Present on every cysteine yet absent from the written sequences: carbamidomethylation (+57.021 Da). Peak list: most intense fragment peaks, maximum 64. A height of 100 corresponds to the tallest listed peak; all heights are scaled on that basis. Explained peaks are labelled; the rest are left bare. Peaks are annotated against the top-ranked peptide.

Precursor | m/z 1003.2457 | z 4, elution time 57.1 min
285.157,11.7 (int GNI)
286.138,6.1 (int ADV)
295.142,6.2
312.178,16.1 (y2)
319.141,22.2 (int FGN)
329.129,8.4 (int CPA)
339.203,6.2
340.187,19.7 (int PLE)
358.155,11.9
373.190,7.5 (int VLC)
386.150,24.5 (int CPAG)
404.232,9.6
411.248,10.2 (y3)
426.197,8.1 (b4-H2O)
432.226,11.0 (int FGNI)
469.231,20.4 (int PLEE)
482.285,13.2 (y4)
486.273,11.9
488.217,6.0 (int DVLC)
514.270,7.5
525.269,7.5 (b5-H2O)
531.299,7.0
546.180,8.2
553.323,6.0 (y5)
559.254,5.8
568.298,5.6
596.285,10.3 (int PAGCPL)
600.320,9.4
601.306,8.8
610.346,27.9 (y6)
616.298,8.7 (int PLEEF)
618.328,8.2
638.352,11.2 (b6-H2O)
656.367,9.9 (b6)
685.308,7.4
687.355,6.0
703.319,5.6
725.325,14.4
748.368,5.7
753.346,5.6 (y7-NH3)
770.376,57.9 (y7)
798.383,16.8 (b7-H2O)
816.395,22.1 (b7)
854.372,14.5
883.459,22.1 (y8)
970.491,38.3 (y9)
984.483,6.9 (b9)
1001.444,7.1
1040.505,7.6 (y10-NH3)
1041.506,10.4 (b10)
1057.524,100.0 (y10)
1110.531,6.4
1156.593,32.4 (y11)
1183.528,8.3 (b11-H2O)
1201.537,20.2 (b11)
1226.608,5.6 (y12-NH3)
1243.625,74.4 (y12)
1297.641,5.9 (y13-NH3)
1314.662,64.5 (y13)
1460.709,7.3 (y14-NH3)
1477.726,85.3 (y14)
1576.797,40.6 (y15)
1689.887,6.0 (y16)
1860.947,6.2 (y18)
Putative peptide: EKADVLCPAGCPLEEFSVFGNIVYASVSSICGAAVHR
Assignment confidence: firm
Calculated monoisotopic mass: 4008.9172 Da
Mass error: +9.1 ppm
Matched intensity: 84%
Backbone bonds with an ion: 21 of 36
Protein: Cochlin (COCH, P84552)
Location: 44-80
Taxon: Cavia porcellus
Precursor neutral mass: 4008.954 Da
Residues whose order the peaks leave open: E1-L6, P8-A9, P12-F19, G20-N21, H36-R37

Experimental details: Species in the dataset: Rattus norvegicus and Cavia porcellus. Sample details: run type: fraction series; material: cochlea (whole tissue); health: healthy; extract: SDS-PAGE in-gel trypsin digest; fraction: gel slice 4. Digestion protease: trypsin. Recorded with HCD fragmentation (instrument: Q Exactive).